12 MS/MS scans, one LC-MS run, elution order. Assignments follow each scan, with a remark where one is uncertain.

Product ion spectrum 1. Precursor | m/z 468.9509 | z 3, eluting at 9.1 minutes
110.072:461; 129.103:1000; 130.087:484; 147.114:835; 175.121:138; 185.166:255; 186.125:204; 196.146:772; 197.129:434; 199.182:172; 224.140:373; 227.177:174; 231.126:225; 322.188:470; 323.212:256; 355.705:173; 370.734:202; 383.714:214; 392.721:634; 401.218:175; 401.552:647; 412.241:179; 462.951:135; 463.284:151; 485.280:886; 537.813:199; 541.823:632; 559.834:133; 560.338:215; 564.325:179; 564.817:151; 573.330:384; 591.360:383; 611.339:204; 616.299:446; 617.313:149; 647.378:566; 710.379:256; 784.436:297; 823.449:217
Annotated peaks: none
Matches: not identified

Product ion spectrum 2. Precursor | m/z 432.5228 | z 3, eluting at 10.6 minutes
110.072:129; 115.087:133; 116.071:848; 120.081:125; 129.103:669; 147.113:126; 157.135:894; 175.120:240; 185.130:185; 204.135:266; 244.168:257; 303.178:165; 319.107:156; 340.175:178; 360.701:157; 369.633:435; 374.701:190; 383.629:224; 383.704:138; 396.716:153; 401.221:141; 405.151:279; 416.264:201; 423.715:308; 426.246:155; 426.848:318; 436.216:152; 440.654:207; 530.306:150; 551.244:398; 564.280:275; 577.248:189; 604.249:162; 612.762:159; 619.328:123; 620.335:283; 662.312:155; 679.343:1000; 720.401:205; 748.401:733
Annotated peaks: y1 +R = 175.120, y2 +Q = 303.178, y3 +I = 416.264, y4 +N = 530.306, y9^2 = 577.248, y10^2 +A = 612.762, y10-NH3^2 = 604.249, a2 = 115.087, prec-NH3^3 = 426.848
Matches: {"AANMPNENIQR, carrying a calcium ion in place of two protons (+37.947 Da) at an undetermined site": "75%"}

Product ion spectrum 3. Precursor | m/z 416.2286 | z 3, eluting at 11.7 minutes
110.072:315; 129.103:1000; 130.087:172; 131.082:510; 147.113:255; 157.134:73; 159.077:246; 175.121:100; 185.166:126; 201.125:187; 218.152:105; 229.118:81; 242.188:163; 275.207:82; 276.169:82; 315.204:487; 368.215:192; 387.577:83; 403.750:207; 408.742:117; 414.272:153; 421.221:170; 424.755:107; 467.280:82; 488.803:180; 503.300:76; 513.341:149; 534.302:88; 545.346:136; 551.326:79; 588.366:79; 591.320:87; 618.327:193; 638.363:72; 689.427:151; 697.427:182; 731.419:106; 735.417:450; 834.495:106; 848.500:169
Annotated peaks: y1 +K = 147.113, y2 +K = 275.207, y5 +AEI = 588.366, y6 +T = 689.427, b2 +VE = 229.118, y1-H2O = 129.103, y1-NH3 = 130.087, a2 = 201.125
Matches: {"VEGSGQTAEIKK": "90%"}
Matched intensity: 27%
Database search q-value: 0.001
Organism: Acididesulfobacillus acetoxydans
Cleavage: one end was not made by the enzyme

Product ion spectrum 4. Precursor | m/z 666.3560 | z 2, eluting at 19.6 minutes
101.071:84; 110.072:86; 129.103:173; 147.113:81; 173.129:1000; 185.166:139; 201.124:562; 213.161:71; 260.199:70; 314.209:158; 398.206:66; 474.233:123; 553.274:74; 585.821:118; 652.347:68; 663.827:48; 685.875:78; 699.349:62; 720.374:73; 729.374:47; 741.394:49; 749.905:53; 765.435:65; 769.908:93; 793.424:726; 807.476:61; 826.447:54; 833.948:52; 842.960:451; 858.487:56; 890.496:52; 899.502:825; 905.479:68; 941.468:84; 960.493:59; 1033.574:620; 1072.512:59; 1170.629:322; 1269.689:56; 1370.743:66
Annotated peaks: y1 +K = 147.113, y2 +L = 260.199, y8 = 858.487, b4 = 474.233, b7 +PGA = 699.349, b9 +LE = 941.468, b10 +M = 1072.512, y1-H2O = 129.103, b5-H2O = 553.274, b8-NH3^2 = 398.206
Matches: {"RTTDPGALEMLK": "85%"}
Matched intensity: 12%
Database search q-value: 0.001
Organism: Acididesulfobacillus acetoxydans
Cleavage: one end was not made by the enzyme

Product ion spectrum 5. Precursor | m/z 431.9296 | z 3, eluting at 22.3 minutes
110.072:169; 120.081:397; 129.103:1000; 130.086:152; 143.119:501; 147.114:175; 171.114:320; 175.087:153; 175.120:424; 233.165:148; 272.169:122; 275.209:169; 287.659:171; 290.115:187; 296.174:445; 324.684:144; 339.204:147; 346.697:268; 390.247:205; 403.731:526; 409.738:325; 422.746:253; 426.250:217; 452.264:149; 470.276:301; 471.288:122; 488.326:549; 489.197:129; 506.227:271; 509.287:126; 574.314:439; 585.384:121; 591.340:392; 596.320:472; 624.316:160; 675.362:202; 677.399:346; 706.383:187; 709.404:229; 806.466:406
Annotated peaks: y1 +R = 175.120, y2 +P = 272.169, y4 +PT(-h2o) = 452.264, y5 +G = 509.287, y6 +S = 596.320, y7 +L = 709.404, y8 +P = 806.466, y8^2 = 403.731, b4 = 488.326, b5 +P = 585.384, y7-NH3^2 = 346.697, prec-NH3^3 = 426.250, immonium F = 120.081
Matches: {"KVFLPLSGPT(-h2o)PR": "75%", "KVFLPLS(-h2o)GPTPR": "10%"}
The peaks do not settle the modification site.
Organism: Acididesulfobacillus acetoxydans

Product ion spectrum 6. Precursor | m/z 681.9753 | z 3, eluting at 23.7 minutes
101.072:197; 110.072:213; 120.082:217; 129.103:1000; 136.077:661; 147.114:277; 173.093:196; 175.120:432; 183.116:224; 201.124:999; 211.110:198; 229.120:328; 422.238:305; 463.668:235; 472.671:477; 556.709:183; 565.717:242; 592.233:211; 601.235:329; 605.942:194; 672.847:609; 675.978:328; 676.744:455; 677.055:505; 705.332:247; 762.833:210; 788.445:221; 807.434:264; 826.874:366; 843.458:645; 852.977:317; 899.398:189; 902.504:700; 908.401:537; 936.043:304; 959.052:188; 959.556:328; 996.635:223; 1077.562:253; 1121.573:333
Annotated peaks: y1 +K = 147.114, y8 = 843.458, y8^2 = 422.238, y13^2 = 705.332, y14^2 +D = 762.833, y16^2 +GA = 826.874, y17^2 +Y = 908.401, y17^3 = 605.942, b2 +EV = 229.120, y1-H2O = 129.103, y17-H2O^2 = 899.398, b2-H2O = 211.110, a2 = 201.124, prec-H2O^3 = 675.978, immonium Y = 136.077
Matches: {"EVYGADGVDWAPEAEAKAK + a calcium ion in place of two protons (+37.947 Da) (site open)": "40%"}

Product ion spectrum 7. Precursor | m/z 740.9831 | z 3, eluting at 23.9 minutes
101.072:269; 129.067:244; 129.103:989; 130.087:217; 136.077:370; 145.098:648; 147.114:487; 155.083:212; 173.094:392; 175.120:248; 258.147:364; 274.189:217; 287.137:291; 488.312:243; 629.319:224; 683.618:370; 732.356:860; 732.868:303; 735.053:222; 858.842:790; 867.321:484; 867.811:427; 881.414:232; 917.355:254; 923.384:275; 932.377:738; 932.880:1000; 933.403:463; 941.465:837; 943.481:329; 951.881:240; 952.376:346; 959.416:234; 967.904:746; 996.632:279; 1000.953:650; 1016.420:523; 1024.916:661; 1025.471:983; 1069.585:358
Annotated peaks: y1 +K = 147.114, y4 +VLE = 488.312, y14^2 = 858.842, y15^2 +F = 932.377, y16^2 +A = 967.904, y17^2 +N = 1024.916, y17^3 = 683.618, b2 +AT = 173.094, b3 +N = 287.137, b15^2 = 867.321, y1-H2O = 129.103, y1-NH3 = 130.087, y2-H2O = 258.147, y15-H2O^2 = 923.384, y17-NH3^2 = 1016.420, b2-H2O = 155.083, a2 = 145.098, immonium Y = 136.077, y15^2 M+1 = 932.880
Matches: {"ATNAFGENYMETHNDVLEK and a calcium ion in place of two protons (+37.947 Da), position not fixed by the fragments": "40%"}

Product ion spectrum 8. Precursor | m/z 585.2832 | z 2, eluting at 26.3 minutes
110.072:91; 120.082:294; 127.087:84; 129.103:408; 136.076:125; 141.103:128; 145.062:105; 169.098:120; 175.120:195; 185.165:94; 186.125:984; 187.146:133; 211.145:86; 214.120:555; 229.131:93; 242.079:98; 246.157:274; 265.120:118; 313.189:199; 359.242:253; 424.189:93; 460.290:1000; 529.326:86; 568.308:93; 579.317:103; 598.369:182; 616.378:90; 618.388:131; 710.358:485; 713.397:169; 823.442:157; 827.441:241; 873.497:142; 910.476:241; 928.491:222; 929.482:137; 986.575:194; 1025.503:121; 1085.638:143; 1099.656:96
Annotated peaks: y4 = 579.317, y5 +M = 710.358, y6 +I = 823.442, y7 +S = 910.476, y8 +D = 1025.503, b2 +GS = 145.062, y1-H2O = 129.103, b3-H2O = 242.079
Matches: {"GSDSIMW(diox)TLK": "85%"}
Matched intensity: 20%
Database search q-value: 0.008
Organism: Acididesulfobacillus acetoxydans

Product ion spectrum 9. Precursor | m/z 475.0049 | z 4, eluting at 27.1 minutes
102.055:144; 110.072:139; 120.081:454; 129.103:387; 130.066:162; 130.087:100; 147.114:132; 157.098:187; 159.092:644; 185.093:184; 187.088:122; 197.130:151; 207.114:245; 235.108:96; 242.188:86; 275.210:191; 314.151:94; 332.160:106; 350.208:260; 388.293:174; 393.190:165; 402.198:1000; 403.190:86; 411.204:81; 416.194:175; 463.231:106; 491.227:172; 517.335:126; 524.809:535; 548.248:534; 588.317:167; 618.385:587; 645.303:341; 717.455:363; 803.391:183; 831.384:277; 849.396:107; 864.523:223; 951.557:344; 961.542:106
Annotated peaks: y1 +K = 147.114, y2 +K = 275.210, y3 +I = 388.293, y4 +E = 517.335, y5 +T = 618.385, y6 +V = 717.455, y7 +F = 864.523, y8 +S = 951.557, y9^2 +P = 524.809, y9^3 = 350.208, b6^2 = 332.160, b7 +W = 849.396, y1-H2O = 129.103, y1-NH3 = 130.087, b4-H2O = 491.227, b5-H2O = 548.248, b6-H2O = 645.303, b7-H2O = 831.384, b7-H2O^2 = 416.194, a1 = 102.055, internal-PS-CO = 157.098, internal-PS = 185.093, internal-SF-CO = 207.114, internal-SF = 235.108, internal-IK = 242.188, immonium H = 110.072, immonium F = 120.081, immonium W = 159.092
Matches: {"ELEHGPWPSFVTEIKK": "99%"}
Matched intensity: 75%
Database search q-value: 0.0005
Organism: Acididesulfobacillus acetoxydans
Cleavage: one end was not made by the enzyme

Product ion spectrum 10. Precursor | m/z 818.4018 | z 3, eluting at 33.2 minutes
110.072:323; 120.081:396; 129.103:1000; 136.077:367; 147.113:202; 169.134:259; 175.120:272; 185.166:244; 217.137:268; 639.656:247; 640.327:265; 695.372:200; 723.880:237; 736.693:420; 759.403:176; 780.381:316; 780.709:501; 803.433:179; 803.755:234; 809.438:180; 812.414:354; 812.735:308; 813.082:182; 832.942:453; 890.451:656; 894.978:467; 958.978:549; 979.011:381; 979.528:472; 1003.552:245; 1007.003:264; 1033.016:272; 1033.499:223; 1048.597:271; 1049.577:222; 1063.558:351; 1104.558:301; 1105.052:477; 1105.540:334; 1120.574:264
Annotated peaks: y1 +R = 175.120, y12^2 = 695.372, y13^2 +G = 723.880, y14^2 +A = 759.403, y15^2 +F = 832.942, y16^2 +D = 890.451, y17^2 +H = 958.978, y20^3 +GSF = 736.693, y21^3 +M = 780.381, a2 = 217.137, immonium H = 110.072, immonium F = 120.081, y21^3 M+1 = 780.709
Matches: {"LMGSFHDFAGTPAPERIMATFR via the M+1 peak": "90%"}
Matched intensity: 36%
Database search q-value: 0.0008
Organism: Acididesulfobacillus acetoxydans

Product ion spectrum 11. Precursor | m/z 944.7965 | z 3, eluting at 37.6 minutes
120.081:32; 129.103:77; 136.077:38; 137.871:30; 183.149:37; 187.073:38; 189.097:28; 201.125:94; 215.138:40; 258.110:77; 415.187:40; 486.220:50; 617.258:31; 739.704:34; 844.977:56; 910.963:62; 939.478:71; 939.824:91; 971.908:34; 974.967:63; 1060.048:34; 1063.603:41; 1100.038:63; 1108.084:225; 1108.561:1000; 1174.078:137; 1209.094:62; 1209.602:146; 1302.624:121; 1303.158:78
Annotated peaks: y16^2 = 974.967, y19^2 +PGL = 1108.561, y20^2 +M = 1174.078, y21^2 +A = 1209.602, y23^2 +GE = 1302.624, b4 = 415.187, b5 +A = 486.220, b6 +M = 617.258, y19-NH3^2 = 1100.038, a2 = 201.125, internal-GE = 187.073, internal-QE = 258.110
Matches: {"DLGEAMPGLEISTIAEN(deam)QRMQERGW": "25%", "DLGEAMPGLEISTIAENQ(deam)RMQERGW": "15%", "DLGEAMPGLEISTIAENQRMQ(deam)ERGW": "15%"}
The peaks do not settle the modification site.

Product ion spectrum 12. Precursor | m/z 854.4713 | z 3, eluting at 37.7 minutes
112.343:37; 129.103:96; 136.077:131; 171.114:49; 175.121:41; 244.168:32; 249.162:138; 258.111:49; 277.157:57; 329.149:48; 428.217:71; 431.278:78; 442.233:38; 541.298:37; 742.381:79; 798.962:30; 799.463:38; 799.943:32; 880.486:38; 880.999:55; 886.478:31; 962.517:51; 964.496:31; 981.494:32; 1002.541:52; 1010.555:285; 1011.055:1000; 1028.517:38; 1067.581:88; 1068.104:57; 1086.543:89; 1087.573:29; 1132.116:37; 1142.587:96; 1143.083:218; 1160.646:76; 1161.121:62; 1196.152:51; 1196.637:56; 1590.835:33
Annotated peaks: none
Matches: unknown

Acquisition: Sample origin: Acididesulfobacillus acetoxydans. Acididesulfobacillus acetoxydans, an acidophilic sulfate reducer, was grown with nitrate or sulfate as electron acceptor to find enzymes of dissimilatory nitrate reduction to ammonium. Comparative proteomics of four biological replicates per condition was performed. The sample was digested using trypsin. Acquired on Orbitrap Exploris 480 with HCD.